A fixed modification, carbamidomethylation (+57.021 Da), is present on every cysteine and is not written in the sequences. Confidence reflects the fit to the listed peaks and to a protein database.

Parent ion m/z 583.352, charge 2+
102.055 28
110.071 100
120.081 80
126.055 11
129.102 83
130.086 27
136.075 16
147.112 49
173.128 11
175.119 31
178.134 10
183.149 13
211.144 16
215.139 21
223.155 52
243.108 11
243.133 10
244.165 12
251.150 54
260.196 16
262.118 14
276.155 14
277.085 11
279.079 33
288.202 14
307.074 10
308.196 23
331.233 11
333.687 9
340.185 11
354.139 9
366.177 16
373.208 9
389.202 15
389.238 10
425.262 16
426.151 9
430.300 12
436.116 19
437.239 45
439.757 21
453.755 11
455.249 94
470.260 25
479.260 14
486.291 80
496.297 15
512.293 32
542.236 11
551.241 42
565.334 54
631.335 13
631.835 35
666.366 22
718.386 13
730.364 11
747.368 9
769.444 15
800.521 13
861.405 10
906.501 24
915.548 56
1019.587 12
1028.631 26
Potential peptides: {"HLDLKEVAIK": "high, 99%"}
PTMs: none
Molecular formula: C53H92N14O15
Calculated mass: 1164.6867 Da
Share of listed intensity explained: 38%
Bond coverage: 8 of 9
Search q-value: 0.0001
From protein: Atlastin-2 (ATL2, Q8NHH9)
Residues: 418-427
Protein's organism: Homo sapiens
Neutral mass: 1164.689 Da
Interpreted peaks: immonium E at 102.055, immonium H at 110.071, y1-18 at 129.102, y1-17 at 130.086, y1 at 147.112, a2 at 223.155, b2 at 251.150, y2 at 260.196, y3 at 331.233, b3 at 366.177, y4 at 430.300, b8^2+ at 453.755, b4 at 479.260, b6-18 at 718.386, y7 at 800.521, b8 at 906.501, y8 at 915.548, b9 at 1019.587, y9 at 1028.631

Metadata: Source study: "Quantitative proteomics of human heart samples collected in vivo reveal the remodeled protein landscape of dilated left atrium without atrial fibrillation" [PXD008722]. The sample was sourced from Homo sapiens. Sample conditions: material: right atrium biopsy; clinical group: mitral valve regurgitation; fraction: 2. Proteolysis: trypsin. Spectra were recorded on Q Exactive using HCD fragmentation.